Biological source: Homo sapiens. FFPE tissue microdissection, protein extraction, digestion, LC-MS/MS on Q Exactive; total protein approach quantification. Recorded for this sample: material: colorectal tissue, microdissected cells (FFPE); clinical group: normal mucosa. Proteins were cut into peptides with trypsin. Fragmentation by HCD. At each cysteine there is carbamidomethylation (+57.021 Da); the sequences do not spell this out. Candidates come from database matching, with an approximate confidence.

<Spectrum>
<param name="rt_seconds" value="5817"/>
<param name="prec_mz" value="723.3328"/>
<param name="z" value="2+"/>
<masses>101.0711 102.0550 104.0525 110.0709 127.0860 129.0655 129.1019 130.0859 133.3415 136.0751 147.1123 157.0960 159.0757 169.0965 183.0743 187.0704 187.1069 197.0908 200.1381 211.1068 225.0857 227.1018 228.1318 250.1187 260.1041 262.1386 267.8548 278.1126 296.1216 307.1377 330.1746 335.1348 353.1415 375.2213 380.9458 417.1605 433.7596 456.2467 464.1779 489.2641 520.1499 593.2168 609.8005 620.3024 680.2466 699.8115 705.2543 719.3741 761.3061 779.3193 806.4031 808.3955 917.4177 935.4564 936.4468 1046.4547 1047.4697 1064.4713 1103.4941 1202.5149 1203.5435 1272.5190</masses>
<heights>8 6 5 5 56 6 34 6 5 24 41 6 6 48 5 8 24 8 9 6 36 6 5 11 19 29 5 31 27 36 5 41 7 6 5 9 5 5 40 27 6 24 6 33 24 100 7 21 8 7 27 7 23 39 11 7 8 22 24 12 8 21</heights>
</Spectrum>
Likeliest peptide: [Acetyl]-PNAGEESVMNLDK
Posterior probability: 98%
Precursor mass error: +0.4 ppm
Intensity explained: 27%
Bond coverage: 7 of 12
Protein match: Succinate dehydrogenase [ubiquinone] flavoprotein subunit, mitochondrial (SDHA, P31040)
Precursor neutral mass: 1444.651 Da
Explained peaks:
147.1123 → y1
307.1377 → b3-H2O
129.1019 → y1-H2O
620.3024 → y5
262.1386 → y2
806.4031 → y7
489.2641 → y4
1103.4941 → y10-H2O
719.3741 → y6
1047.4697 → y9-NH3
102.0550 → imm(E)
130.0859 → y1-NH3
375.2213 → y3
104.0525 → imm(M)